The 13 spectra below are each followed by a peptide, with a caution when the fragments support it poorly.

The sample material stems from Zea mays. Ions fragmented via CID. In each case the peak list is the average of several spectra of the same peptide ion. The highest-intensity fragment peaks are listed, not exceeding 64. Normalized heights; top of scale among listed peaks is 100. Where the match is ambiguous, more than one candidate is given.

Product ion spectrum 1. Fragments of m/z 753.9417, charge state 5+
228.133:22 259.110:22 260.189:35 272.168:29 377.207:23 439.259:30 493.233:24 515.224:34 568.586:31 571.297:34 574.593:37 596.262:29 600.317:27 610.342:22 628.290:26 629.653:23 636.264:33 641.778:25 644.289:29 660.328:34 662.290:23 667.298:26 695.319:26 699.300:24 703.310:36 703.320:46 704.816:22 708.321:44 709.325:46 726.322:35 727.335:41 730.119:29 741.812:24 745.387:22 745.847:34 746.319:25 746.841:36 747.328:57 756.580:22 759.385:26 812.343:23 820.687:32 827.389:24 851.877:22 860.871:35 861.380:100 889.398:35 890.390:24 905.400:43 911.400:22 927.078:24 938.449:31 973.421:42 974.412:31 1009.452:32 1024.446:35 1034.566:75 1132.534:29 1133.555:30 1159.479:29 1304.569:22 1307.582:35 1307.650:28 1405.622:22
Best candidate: TLHTDSAYTGFLAAHDNETPMSTGDNLDDHFMLK
Estimated probability: 0.90
PTMs: none | Molecular formula: C162H241N43O57S2 | Intensity explained: 33% | Cleavages seen: 13 of 33
Assigned peaks: 260.189 [y2 +LK], 905.400 [y7], 1132.534 [y9 +NL], 1304.569 [y11 +GD], 1405.622 [y12 +T], 703.320 [y12(2+)], 746.841 [y13(2+) +S], 812.343 [y14(2+) +M], 860.871 [y15(2+) +P], 911.400 [y16(2+) +T], 727.335 [y19(3+) +DNE], 726.322 [b7], 889.398 [b8 +Y], 1307.650 [b12], 644.289 [y11-NH3(2+)], 851.877 [y15-H2O(2+)], 1024.446 [y18-NH3(2+)], 708.321 [b7-H2O], 515.224 [b10-H2O(2+)], 890.390 [b8 M+1], 1133.555 [y9 M+1]

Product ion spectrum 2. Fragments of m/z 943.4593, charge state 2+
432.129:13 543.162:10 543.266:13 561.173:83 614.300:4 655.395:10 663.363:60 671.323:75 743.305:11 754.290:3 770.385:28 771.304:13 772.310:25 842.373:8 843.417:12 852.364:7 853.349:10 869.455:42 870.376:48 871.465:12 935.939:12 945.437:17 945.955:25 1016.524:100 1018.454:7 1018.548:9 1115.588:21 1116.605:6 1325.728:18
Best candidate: SNDDEPLVFVVGAMAHGK
Estimated probability: 0.99
PTMs: none | Molecular formula: C82H128N22O27S | Intensity explained: 82% | Cleavages seen: 9 of 17
Assigned peaks: 543.266 [y5], 614.300 [y6 +A], 671.323 [y7 +G], 770.385 [y8 +V], 869.455 [y9 +V], 1016.524 [y10 +F], 1115.588 [y11 +V], 1325.728 [y13 +PL], 663.363 [y13(2+)], 432.129 [b4], 561.173 [b5 +E], 771.304 [b7 +PL], 870.376 [b8 +V], 543.162 [b5-H2O], 754.290 [b7-NH3], 852.364 [b8-H2O], 853.349 [b8-NH3], 743.305 [a7], 842.373 [a8], 1116.605 [y11 M+1]

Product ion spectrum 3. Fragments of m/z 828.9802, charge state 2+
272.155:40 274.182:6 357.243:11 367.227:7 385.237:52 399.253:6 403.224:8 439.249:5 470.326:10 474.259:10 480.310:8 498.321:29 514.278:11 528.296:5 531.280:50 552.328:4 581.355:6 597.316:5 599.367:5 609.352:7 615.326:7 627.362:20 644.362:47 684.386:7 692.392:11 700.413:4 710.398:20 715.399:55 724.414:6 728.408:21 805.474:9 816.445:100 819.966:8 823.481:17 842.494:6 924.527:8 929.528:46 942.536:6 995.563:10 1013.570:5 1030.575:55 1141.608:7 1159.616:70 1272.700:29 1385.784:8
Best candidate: TAVLIETLTALGAEVR
Estimated probability: 0.99
PTMs: none | Molecular formula: C73H129N19O24 | Intensity explained: 91% | Cleavages seen: 12 of 15
Assigned peaks: 274.182 [y2 +VR], 403.224 [y3 +E], 474.259 [y4 +A], 531.280 [y5 +G], 644.362 [y6 +L], 715.399 [y7 +A], 816.445 [y8 +T], 929.528 [y9 +L], 1030.575 [y10 +T], 1159.616 [y11 +E], 1272.700 [y12 +I], 1385.784 [y13 +L], 272.155 [b3 +TAV], 385.237 [b4 +L], 498.321 [b5 +I], 627.362 [b6 +E], 728.408 [b7 +T], 942.536 [b9 +LT], 1013.570 [b10 +A], 1141.608 [y11-H2O], 684.386 [y13-H2O(2+)], 367.227 [b4-H2O], 480.310 [b5-H2O], 609.352 [b6-H2O], 710.398 [b7-H2O], 823.481 [b8-H2O], 924.527 [b9-H2O], 995.563 [b10-H2O], 357.243 [a4], 470.326 [a5], 599.367 [a6], 700.413 [a7], 819.966 [precursor-H2O(2+)], 399.253 [internal LTAL]

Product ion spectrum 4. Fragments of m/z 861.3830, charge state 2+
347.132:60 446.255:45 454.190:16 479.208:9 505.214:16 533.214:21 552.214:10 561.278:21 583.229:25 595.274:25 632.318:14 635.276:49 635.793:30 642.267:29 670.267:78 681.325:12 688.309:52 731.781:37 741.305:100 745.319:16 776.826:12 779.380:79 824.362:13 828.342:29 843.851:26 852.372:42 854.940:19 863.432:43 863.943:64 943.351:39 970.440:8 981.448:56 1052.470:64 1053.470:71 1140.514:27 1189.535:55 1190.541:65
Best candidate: SC[+57.0215]VWHASDFADGELK
Estimated probability: 0.99
PTMs: carbamidomethylation on C2 | Molecular formula: C75H108N20O25S | Intensity explained: 72% | Cleavages seen: 10 of 14
Assigned peaks: 446.255 [y4], 561.278 [y5 +D], 632.318 [y6 +A], 779.380 [y7 +F], 981.448 [y9 +SD], 1052.470 [y10 +A], 1189.535 [y11 +H], 595.274 [y11(2+)], 688.309 [y12(2+) +W], 347.132 [b3 +SC[+57.0215]V], 533.214 [b4 +W], 670.267 [b5 +H], 741.305 [b6 +A], 828.342 [b7 +S], 943.351 [b8 +D], 731.781 [b13(2+)], 505.214 [a4], 642.267 [a5], 852.372 [precursor-H2O(2+)], 1053.470 [y10 M+1], 1190.541 [y11 M+1]

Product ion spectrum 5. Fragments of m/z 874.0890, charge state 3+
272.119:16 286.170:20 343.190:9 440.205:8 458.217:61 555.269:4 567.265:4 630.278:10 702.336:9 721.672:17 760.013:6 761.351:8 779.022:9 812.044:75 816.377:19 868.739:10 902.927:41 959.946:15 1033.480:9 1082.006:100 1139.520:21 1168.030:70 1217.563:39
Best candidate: SVVGDPFNPSVSQGPQVDKDQYEK
Estimated probability: 0.90
PTMs: none | Molecular formula: C114H174N30O41 | Intensity explained: 93% | Cleavages seen: 9 of 23
Assigned peaks: 567.265 [y4], 761.351 [y13(2+)], 902.927 [y16(2+) +PSV], 959.946 [y17(2+) +N], 1033.480 [y18(2+) +F], 1082.006 [y19(2+) +P], 1139.520 [y20(2+) +D], 1168.030 [y21(2+) +G], 779.022 [y21(3+)], 1217.563 [y22(2+) +V], 812.044 [y22(3+)], 286.170 [b3 +SVV], 343.190 [b4 +G], 458.217 [b5 +D], 555.269 [b6 +P], 702.336 [b7 +F], 816.377 [b8 +N], 440.205 [b5-H2O], 272.119 [internal VGD]

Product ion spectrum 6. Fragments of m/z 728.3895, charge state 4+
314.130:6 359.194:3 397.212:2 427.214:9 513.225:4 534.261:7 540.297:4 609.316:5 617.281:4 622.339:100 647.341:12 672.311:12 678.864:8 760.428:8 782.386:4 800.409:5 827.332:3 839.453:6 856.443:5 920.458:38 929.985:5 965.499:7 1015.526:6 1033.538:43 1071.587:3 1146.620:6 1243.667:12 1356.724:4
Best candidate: SLEEAAAPLVAFLQNPQLVQEFRPDK
Estimated probability: 0.90
PTMs: none | Molecular formula: C132H208N34O40 | Intensity explained: 16% | Cleavages seen: 7 of 25
Assigned peaks: 359.194 [y3 +PDK], 1356.724 [y11], 678.864 [y11(2+)], 856.443 [y14(2+) +LQN], 929.985 [y15(2+) +F], 965.499 [y16(2+) +A], 1071.587 [y18(2+) +LV], 672.311 [b7], 1146.620 [y20-H2O(2+)]

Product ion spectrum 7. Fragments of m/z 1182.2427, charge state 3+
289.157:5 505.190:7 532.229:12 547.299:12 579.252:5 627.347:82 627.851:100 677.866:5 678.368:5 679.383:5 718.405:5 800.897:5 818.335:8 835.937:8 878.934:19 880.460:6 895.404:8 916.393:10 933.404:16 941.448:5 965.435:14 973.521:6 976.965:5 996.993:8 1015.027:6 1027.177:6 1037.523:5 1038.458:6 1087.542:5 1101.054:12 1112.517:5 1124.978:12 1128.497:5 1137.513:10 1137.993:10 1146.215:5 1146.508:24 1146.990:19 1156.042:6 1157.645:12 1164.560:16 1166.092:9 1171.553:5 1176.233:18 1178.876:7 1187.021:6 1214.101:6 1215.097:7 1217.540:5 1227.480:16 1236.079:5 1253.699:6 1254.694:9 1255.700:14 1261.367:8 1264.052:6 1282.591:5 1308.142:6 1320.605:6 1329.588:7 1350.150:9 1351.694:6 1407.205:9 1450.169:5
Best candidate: SENLSSDISGQVQESNLSAEDTPPGITAAVATEVK
Estimated probability: 0.60
Could also be: none of these (prob. 0.40)
Assigned peaks: 547.299 [y5], 1253.699 [y13], 627.347 [y13(2+)], 677.866 [y14(2+) +T], 878.934 [y18(2+)], 1164.560 [y23(2+)], 1214.101 [y24(2+) +V], 1350.150 [y27(2+) +SGQ], 933.404 [b9], 1217.540 [b12 +GQV], 1156.042 [y23-NH3(2+)], 1176.233 [precursor-H2O(3+)], 627.851 [y13(2+) M+1], 678.368 [y14(2+) M+1], 1254.694 [y13 M+1], 1255.700 [y13 M+2]

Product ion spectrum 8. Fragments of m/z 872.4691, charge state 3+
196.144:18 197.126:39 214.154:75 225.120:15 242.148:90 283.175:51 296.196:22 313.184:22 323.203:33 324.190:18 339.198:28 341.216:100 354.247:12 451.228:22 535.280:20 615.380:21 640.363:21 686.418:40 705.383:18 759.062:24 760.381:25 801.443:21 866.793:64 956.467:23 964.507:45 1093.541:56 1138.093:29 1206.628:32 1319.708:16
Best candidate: QLVPGKVSEDDKLIEYDALLVDR
Estimated probability: 0.90
PTMs: none | Molecular formula: C116H191N29O39 | Intensity explained: 79% | Cleavages seen: 9 of 22
Assigned peaks: 615.380 [y5], 686.418 [y6 +A], 801.443 [y7 +D], 964.507 [y8 +Y], 1093.541 [y9 +E], 1206.628 [y10 +I], 1319.708 [y11 +L], 1138.093 [y20(2+)], 759.062 [y20(3+)], 242.148 [b2 +QL], 341.216 [b3 +V], 705.383 [b13(2+)], 225.120 [b2-NH3], 323.203 [b3-H2O], 324.190 [b3-NH3], 214.154 [a2], 866.793 [precursor-NH3(3+)], 197.126 [internal VP], 283.175 [internal PGK]

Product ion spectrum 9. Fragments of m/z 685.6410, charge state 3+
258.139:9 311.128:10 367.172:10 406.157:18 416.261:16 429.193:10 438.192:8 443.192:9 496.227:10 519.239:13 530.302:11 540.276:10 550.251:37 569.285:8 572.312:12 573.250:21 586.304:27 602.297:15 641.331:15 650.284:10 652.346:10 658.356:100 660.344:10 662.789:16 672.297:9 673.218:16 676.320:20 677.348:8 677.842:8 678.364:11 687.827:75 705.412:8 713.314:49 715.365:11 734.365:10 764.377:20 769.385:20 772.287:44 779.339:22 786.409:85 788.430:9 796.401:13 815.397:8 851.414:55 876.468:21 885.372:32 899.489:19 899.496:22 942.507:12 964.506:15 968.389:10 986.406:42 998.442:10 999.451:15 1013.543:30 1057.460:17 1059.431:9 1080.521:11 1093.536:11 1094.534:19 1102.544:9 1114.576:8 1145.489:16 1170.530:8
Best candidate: SEGHDM[+15.9949]VIIAGSEYGSGSSR
Estimated probability: 0.90
PTMs: oxidation on M6 | Molecular formula: C83H131N25O34S | Intensity explained: 23% | Cleavages seen: 7 of 19
Assigned peaks: 550.251 [y6], 713.314 [y7 +Y], 986.406 [y10 +GSE], 1057.460 [y11 +A], 1170.530 [y12 +I], 673.218 [b6], 772.287 [b7 +V], 885.372 [b8 +I], 443.192 [b8(2+)], 998.442 [b9 +I], 968.389 [y10-H2O], 662.789 [b13-H2O(2+)]

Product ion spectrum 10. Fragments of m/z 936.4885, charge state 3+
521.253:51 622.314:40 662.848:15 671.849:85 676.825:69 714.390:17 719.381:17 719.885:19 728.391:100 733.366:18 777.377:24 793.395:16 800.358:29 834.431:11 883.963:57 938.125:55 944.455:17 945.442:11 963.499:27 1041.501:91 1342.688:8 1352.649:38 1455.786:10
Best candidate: SLPGDHGLPLQQVLPDVPPAMADAVNR
Estimated probability: 0.90
PTMs: none | Molecular formula: C123H199N35O38S | Intensity explained: 82% | Cleavages seen: 7 of 26
Assigned peaks: 944.455 [y9], 1041.501 [y10 +P], 521.253 [y10(2+)], 1352.649 [y13 +PDV], 676.825 [y13(2+)], 733.366 [y14(2+) +L], 777.377 [b8], 622.314 [b12(2+)], 1342.688 [b13 +V], 671.849 [b13(2+)], 1455.786 [b14 +L], 728.391 [b14(2+)], 834.431 [b16(2+) +PD], 883.963 [b17(2+) +V], 662.848 [b13-H2O(2+)], 719.381 [b14-H2O(2+)], 719.885 [b14-NH3(2+)], 945.442 [y9 M+1]

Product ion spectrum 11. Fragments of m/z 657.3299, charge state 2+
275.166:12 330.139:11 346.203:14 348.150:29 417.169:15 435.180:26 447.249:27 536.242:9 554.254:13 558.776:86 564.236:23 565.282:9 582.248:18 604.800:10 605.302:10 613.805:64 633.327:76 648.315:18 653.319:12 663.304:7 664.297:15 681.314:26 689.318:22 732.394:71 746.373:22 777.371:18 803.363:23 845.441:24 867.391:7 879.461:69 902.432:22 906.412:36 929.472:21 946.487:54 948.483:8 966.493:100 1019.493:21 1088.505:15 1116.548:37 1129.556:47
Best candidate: SPYSFVWTAAGK
Estimated probability: 0.99
PTMs: none | Molecular formula: C63H88N14O17 | Intensity explained: 63% | Cleavages seen: 9 of 11
Assigned peaks: 275.166 [y3 +AGK], 346.203 [y4 +A], 447.249 [y5 +T], 633.327 [y6 +W], 732.394 [y7 +V], 879.461 [y8 +F], 966.493 [y9 +S], 1129.556 [y10 +Y], 565.282 [y10(2+)], 613.805 [y11(2+) +P], 348.150 [b3 +SPY], 435.180 [b4 +S], 582.248 [b5 +F], 681.314 [b6 +V], 867.391 [b7 +W], 948.483 [y9-H2O], 604.800 [y11-H2O(2+)], 330.139 [b3-H2O], 417.169 [b4-H2O], 564.236 [b5-H2O], 663.304 [b6-H2O], 554.254 [a5], 653.319 [a6], 648.315 [precursor-H2O(2+)], 605.302 [y11-H2O(2+) M+1]

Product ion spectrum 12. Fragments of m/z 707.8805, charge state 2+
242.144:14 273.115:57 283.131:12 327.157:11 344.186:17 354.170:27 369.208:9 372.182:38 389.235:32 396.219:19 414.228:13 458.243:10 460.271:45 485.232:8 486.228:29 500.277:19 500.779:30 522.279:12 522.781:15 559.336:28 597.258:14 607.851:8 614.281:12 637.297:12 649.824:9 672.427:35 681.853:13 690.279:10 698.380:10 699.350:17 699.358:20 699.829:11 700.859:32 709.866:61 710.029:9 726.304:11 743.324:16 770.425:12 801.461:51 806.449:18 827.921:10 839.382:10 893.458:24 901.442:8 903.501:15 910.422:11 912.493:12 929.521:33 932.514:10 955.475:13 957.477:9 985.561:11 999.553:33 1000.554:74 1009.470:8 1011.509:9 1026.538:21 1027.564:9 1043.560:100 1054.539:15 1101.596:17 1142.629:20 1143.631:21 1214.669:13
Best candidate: SNAVNQELVALEK
Estimated probability: 0.99
PTMs: none | Molecular formula: C60H103N17O22 | Intensity explained: 51% | Cleavages seen: 8 of 12
Assigned peaks: 389.235 [y3 +LEK], 460.271 [y4 +A], 559.336 [y5 +V], 672.427 [y6 +L], 801.461 [y7 +E], 929.521 [y8 +Q], 1043.560 [y9 +N], 522.279 [y9(2+)], 1142.629 [y10 +V], 273.115 [b3 +SNA], 372.182 [b4 +V], 486.228 [b5 +N], 614.281 [b6 +Q], 743.324 [b7 +E], 955.475 [b9 +LV], 912.493 [y8-NH3], 354.170 [b4-H2O], 597.258 [b6-NH3], 726.304 [b7-NH3], 839.382 [b8-NH3], 1009.470 [b10-NH3], 344.186 [a4], 699.358 [precursor-NH3(2+)], 485.232 [internal NQEL], 522.781 [y9(2+) M+1], 1143.631 [y10 M+1]

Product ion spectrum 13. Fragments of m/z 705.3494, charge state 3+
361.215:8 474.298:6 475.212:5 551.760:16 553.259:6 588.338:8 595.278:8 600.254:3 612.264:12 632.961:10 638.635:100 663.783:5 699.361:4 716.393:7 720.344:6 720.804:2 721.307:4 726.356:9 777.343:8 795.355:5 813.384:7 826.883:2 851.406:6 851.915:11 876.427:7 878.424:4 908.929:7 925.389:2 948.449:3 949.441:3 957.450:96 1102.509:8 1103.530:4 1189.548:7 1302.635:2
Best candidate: SIPDYVHISPEC[+57.0215]QNLVSR
Estimated probability: 0.99
PTMs: carbamidomethylation on C12 | Molecular formula: C91H144N26O30S | Intensity explained: 81% | Cleavages seen: 12 of 17
Assigned peaks: 361.215 [y3 +VSR], 474.298 [y4 +L], 588.338 [y5 +N], 716.393 [y6 +Q], 876.427 [y7 +C[+57.0215]], 1102.509 [y9 +PE], 551.760 [y9(2+)], 1189.548 [y10 +S], 595.278 [y10(2+)], 1302.635 [y11 +I], 720.344 [y12(2+) +H], 851.406 [y14(2+) +YV], 908.929 [y15(2+) +D], 957.450 [y16(2+) +P], 638.635 [y16(3+)], 948.449 [y16-H2O(2+)], 475.212 [internal PDYV], 612.264 [internal PDYVH], 851.915 [y14(2+) M+1], 1103.530 [y9 M+1]